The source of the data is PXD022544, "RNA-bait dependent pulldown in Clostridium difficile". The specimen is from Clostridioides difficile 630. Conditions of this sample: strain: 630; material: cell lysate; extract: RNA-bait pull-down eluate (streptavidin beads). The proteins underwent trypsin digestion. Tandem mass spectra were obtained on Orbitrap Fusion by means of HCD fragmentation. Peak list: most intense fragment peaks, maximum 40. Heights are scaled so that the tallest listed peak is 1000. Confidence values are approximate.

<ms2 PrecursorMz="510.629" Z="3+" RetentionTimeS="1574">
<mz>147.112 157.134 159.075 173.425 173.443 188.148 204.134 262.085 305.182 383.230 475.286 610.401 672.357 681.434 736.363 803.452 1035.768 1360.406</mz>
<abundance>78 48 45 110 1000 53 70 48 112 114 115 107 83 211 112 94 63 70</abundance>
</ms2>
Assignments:
  147.112 y1
  204.134 y2
  305.182 y3
  383.230 internal PTLA
  475.286 y5
  610.401 b6
  681.434 b7
  736.363 y7
Shortlist:
1. GLKPTLAINM(ox)GLTGK - very high
Theoretical neutral mass: 1528.8647 Da; Matched intensity: 36%; Bond coverage: 7 of 14; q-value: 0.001; Organism: Clostridioides difficile; Measured neutral mass: 1528.865 Da; Order not shown by the fragments: G1-L6, N9-M10, G11-L12